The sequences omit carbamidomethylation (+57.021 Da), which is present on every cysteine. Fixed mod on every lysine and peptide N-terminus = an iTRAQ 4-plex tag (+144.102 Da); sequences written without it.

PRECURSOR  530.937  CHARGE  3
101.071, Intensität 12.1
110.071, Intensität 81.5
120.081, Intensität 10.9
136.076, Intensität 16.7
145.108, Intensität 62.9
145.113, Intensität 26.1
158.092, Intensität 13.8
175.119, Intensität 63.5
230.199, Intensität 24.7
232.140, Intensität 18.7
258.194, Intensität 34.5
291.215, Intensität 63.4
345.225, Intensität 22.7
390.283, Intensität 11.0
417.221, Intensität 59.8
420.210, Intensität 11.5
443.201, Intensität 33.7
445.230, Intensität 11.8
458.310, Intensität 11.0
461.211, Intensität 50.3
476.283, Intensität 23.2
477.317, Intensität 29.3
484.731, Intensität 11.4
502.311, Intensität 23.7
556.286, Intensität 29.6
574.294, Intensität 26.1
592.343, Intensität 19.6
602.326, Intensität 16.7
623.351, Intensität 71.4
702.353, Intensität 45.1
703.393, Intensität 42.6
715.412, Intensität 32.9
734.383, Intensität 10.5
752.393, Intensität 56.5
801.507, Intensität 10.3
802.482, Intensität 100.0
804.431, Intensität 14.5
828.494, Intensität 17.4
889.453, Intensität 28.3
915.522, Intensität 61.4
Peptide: DNSIQHEFSLTR (near certain)
Modifications: only the fixed ones
Chemical formula: C65[13C]3H107N20[15N]O23
Matched intensity: 51%
Protein match: Thy-1 membrane glycoprotein (Thy1, P01831)
Residues: 46-57
Taxon: Mus musculus
Measured neutral mass: 1589.789 Da
Residues whose order the peaks leave open: D1-S3, S9-T11
Fragment matches: immonium Q at 101.071 | immonium H at 110.071 | immonium F at 120.081 | whole tag at 145.108 | y1-NH3 at 158.092 | y1 at 175.119 | a1 at 232.140 | b6^2 at 420.210 | b3-H2O at 443.201 | y7^2 at 445.230 | b3 at 461.211 | y4 at 476.283 | b7^2 at 484.731 | b4-H2O at 556.286 | b4 at 574.294 | y5 at 623.351 | b5 at 702.353 | y6-H2O at 734.383 | y6 at 752.393 | y7 at 889.453

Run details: The material is from Mus musculus. Sample details: material: sperm; itraq mix: Cmtm4 knockout and wild type. The sample was digested using trypsin. The peptides were measured on Q Exactive.